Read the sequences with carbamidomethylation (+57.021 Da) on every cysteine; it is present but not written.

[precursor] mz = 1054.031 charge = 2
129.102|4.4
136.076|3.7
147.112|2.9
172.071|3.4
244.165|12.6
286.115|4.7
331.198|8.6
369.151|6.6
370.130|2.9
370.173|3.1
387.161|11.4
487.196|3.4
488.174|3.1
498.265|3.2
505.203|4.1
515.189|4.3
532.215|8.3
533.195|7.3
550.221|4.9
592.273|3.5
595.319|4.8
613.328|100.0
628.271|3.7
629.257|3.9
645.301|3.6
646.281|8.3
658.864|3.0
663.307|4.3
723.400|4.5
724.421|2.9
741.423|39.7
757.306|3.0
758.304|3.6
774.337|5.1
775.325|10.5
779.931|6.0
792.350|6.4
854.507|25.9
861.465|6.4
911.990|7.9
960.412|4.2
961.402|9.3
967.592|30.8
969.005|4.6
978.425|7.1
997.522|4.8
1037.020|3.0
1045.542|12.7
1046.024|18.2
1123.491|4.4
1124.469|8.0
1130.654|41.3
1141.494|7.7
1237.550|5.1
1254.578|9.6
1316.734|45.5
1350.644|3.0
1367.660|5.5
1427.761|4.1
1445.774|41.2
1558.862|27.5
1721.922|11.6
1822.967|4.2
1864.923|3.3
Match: NGNTYLEWFLQKPGQSPK - probable, 95%
Elemental formula: C97H143N25O28; Monoisotopic mass: 2106.0534 Da; Cleavages seen: 12 of 17
Matched peaks:
613.328 y6
741.423 y7
244.165 y2
387.161 b4
775.325 b7-NH3
961.402 b8-NH3
331.198 y3
532.215 b5-H2O
646.281 b6-NH3
533.195 b5-NH3
978.425 b8
369.151 b4-H2O
792.350 b7
774.337 b7-H2O
550.221 b5
595.319 y6-H2O
286.115 b3
129.102 y1-H2O
663.307 b6
960.412 b8-H2O
136.076 immonium Y
645.301 b6-H2O
592.273 int(YLEW)
172.071 b2
498.265 y5-H2O
370.173 int(PGQS)
147.112 y1
370.130 b4-NH3

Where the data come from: Protein cleavage by trypsin. Setup: orbitrap, HCD.